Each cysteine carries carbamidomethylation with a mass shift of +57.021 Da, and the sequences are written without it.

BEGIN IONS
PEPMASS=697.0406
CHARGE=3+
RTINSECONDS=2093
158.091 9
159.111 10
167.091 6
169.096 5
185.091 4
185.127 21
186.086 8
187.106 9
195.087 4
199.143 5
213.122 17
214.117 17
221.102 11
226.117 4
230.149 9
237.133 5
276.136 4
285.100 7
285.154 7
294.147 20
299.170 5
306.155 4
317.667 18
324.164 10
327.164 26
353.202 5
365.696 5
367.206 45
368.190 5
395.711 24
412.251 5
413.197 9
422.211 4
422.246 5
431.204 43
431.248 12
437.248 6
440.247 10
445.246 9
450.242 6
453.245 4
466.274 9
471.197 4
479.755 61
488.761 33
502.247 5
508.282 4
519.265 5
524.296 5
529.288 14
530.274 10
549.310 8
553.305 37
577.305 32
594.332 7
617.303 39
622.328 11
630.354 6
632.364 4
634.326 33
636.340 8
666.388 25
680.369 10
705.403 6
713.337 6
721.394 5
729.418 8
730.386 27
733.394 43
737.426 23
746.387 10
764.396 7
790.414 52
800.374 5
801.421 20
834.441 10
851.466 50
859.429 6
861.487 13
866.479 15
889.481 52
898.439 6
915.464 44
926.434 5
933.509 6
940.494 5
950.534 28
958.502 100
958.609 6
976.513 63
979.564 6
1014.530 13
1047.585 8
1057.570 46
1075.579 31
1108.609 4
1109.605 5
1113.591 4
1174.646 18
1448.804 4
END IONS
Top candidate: [+26.0157]-VSGGLHGVGVSVVNALSVHM[+15.9949]K, uncertain
Precursor neutral mass: 2088.100 Da
Annotated peaks: b(11)-H2O (958.502); b(11) (976.513); b(11)-H2O^2+ (479.755); b(10) (889.481); b(9) (790.414); y(8)-CH4SO (851.466); b(12)-H2O (1057.570); y(3)-CH4SO (367.206); y(8) (915.464); y(3) (431.204); b(8) (733.394); y(5) (617.303); y(5)-CH4SO (553.305); b(11)^2+ (488.761); b(7) (634.326); b(6) (577.305); b(12) (1075.579); y(9)-CH4SO (950.534); y(6) (730.386); b(4) (327.164); y(6)-CH4SO (666.388); b(9)^2+ (395.711); y(7)-CH4SO (737.426); a(2) (185.127); y(2) (294.147); y(7) (801.421); b(7)^2+ (317.667); b(13) (1174.646); int VN (214.117); b(2) (213.122); b(12)-H2O^2+ (529.288); y(9) (1014.530); a(10) (861.487); int SVH (324.164); int VS-CO (159.111); b(15)^2+ (680.369); y(4) (530.274); b(5) (440.247); y(4)-CH4SO (466.274); b(10)^2+ (445.246); int VS (187.106); int NA-CO (158.091); y(3)-H2O (413.197); y(2)-CH4SO (230.149); a(12) (1047.585); a(6) (549.310); int NA (186.086); b(14)-NH3^2+ (636.340); int HM[+15.9949] (285.100); int VNA (285.154); a(8) (705.403); int LSVH (437.248); y(8)-NH3 (898.439); int HG-CO (167.091); a(5) (412.251); a(4) (299.170); int VV (199.143); int VS-H2O (169.096); int VH (237.133); y(6)^2+ (365.696); y(15)-CH4SO (1448.804); int HG (195.087); int SVHM[+15.9949] (471.197); int SVH-H2O (306.155); y(10) (1113.591); y(2)-H2O (276.136)

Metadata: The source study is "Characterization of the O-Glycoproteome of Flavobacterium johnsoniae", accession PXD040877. The sample originates from Flavobacterium johnsoniae UW101. Conditions of this sample: strain: UW101; material: soluble fraction; extract: SDS-PAGE gel bands, trypsin digest. Protease used: trypsin. Acquired on Orbitrap Fusion Lumos.